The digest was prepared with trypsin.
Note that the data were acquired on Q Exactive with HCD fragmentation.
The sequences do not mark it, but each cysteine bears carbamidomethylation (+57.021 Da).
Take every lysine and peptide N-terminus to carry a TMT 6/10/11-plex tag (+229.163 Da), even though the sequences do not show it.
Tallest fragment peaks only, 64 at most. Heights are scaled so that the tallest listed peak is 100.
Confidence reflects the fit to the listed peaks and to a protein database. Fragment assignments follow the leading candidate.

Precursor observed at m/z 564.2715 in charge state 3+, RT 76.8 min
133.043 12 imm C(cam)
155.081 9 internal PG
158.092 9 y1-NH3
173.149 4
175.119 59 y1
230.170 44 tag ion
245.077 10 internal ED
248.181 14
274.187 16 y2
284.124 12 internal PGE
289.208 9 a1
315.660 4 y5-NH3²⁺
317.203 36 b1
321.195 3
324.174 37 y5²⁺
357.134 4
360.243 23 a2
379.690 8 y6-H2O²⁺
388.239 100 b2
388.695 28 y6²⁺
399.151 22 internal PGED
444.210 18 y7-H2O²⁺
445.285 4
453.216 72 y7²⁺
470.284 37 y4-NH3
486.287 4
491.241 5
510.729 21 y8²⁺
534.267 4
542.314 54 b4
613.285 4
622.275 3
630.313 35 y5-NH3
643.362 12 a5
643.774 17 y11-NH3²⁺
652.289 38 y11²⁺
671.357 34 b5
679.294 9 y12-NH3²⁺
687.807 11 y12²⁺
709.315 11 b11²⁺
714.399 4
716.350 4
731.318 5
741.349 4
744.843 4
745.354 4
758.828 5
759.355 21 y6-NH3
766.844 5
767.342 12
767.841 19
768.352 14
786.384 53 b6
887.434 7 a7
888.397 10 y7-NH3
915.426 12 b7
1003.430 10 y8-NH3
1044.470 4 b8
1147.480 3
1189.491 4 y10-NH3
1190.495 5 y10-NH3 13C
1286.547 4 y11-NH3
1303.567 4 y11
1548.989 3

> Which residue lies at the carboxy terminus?
That is arginine (R).

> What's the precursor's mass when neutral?
1689.793 Da, where the mass equals 3 times (m/z − 1.00728).

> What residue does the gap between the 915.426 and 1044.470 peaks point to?
Taking the difference yields 129.044, in agreement with glutamate (E), residue mass 129.043.

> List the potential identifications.
SAPGEDEECGRVR (prob. 99%)

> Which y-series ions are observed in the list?
y1, y2, y5, y6, y7, y8, y11 and y12.

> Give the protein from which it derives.
Sortilin (SORT1, Q99523), residues 78 to 90.

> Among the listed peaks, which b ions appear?
b1, b2, b4, b5, b6, b7, b8 and b11.

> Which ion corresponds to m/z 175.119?
m/z 175.119 is labelled y1, which refers to the last residue (R), charge 1+.